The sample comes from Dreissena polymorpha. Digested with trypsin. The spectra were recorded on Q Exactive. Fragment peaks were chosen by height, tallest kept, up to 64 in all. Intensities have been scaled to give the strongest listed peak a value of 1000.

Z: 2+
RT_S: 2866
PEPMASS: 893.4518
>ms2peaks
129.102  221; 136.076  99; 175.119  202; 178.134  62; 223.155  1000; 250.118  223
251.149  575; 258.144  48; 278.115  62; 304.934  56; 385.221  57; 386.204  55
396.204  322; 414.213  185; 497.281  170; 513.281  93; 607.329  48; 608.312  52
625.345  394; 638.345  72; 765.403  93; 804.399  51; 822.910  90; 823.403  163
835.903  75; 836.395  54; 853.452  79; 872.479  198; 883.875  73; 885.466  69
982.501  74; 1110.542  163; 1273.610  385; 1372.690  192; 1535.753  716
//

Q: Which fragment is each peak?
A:
- 175.119: y1
- 497.281: y5
- 625.345: y6
- 853.452: y8
- 982.501: y9
- 1110.542: y10
- 1273.610: y11
- 1372.690: y12
- 1535.753: y13
- 251.149: b2
- 414.213: b3
- 513.281: b4
- 804.399: b6
- 608.312: y6-NH3
- 396.204: b3-H2O
- 223.155: a2
- 136.076: imm(Y)

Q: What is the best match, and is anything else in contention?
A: HIYVYQELDQPGAPR (firm, 99%)

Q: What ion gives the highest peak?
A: At m/z 223.155 the ion is a2, which denotes the first 2 residues (HI), charge 1+, minus CO.

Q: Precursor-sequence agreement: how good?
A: m/z calculated: 893.4496. Resulting error: +2.5 ppm.

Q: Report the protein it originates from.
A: Ku70/Ku80 N-terminal alpha/beta domain-containing protein (DPMN_011437, A0A9D4N1R5), residues 170 to 184.